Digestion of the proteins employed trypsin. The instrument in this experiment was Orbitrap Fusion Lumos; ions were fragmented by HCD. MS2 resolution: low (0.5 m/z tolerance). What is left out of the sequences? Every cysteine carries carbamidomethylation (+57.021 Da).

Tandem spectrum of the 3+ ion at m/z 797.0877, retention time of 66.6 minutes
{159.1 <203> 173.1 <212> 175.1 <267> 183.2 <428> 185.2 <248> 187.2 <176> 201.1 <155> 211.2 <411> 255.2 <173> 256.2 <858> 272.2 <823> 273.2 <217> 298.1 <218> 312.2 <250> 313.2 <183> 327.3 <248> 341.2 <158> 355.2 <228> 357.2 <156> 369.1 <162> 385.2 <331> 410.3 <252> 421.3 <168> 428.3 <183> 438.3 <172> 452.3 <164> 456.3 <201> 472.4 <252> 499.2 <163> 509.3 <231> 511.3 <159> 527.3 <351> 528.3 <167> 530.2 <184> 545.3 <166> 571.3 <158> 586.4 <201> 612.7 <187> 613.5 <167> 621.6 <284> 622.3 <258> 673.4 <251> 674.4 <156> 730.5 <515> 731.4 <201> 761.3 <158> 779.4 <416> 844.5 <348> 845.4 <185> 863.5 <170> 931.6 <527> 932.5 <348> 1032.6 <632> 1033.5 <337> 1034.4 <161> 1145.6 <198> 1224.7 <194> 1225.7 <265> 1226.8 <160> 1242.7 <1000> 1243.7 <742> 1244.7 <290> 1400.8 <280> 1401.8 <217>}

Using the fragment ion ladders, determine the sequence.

The precursor, m/z 797.0877 with charge state 3+, has neutral mass 2388.241 Da.

Series: y; read from: C-terminus; start: water plus a proton (19.018):
y1 175.1: +156.1 = R
y2 272.2: +97.1 = P
y3 385.2: +113.0 = L/I
y4 472.4: +87.2 = S
y5 586.4: +114.0 = N
y6 673.4: +87.0 = S
y7 730.5: +57.1 = G
y8 844.5: +114.0 = N
y9 931.6: +87.1 = S
y10 1032.6: +101.0 = T
y11 1145.6: +113.0 = L/I
y12 1242.7: +97.1 = P
y14 1400.8: +158.1 = a gap (could be A + S, or G + T, in either order)
Going from the last y ion to the whole peptide (MH+): 988.4 = an unassigned stretch

Reading from the N-terminal end, the b series starts at a proton (1.007):
b(n) 256.2: +255.2 = a gap (could be R + V, in either order)
b(n) 355.2: +99.0 = V
b(n) 456.3: +101.1 = T
b(n) 527.3: +71.0 = A

Across the two ladders, b 527.3 to the complement of y 1400.8: 462.2 = an unassigned stretch

Putting the steps together: <gap 255.2>VTA<gap 462.2><gap 158.1>PLTSNGSNSLPR. This is not a full sequence. I and L are not distinguished.

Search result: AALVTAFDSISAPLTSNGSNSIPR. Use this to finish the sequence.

255.2 Da is AAL, whose residues add up to 255.158.
462.2 Da is FDSI, whose residues add up to 462.211.
158.1 Da is SA, whose residues add up to 158.069.
The peptide's calculated mass is 2388.229 Da.

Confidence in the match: confident
Matched peaks: y1 = 175.1 | y2-17 = 255.2 | b3 = 256.2 | y2 = 272.2 | a4 = 327.3 | b4 = 355.2 | y3 = 385.2 | b5-18 = 438.3 | b5 = 456.3 | y4 = 472.4 | b6-18 = 509.3 | b6 = 527.3 | b6 isotope = 528.3 | y5 = 586.4 | y6 = 673.4 | y7 = 730.5 | y7 isotope = 731.4 | y8 = 844.5 | y8 isotope = 845.4 | y9 = 931.6 | y9 isotope = 932.5 | y10 = 1032.6 | y10 isotope = 1033.5 | y11 = 1145.6 | y12-18 = 1224.7 | y12-17 = 1225.7 | y12-17 isotope = 1226.8 | y12 = 1242.7 | y12 isotope = 1243.7 | y14 = 1400.8 | y14 isotope = 1401.8